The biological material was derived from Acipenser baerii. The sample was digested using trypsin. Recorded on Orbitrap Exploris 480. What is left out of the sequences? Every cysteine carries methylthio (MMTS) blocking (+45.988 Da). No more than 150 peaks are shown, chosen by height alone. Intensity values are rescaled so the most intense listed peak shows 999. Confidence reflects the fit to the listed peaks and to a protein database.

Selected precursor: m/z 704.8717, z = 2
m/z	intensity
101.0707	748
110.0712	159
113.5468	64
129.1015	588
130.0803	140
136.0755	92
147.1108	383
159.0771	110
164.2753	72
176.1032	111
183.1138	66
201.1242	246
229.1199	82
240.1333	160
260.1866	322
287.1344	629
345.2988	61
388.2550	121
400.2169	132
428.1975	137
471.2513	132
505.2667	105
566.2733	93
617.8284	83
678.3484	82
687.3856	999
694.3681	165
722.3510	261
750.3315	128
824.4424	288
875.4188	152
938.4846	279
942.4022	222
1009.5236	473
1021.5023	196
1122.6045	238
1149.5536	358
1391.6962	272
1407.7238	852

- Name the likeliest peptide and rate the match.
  {"TGQLANHPAMQIK": "99%"}

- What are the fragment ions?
  101.0707: imm(Q)
110.0712: imm(H)
129.1015: y1-H2O
147.1108: y1
159.0771: b2
287.1344: b3
388.2550: y3
400.2169: b4
428.1975: internal-PAMQ
471.2513: b5
505.2667: y9++
566.2733: b11-H2O++
687.3856: y6
722.3510: b7
824.4424: y7
938.4846: y8
1009.5236: y9
1021.5023: b10
1122.6045: y10
1149.5536: b11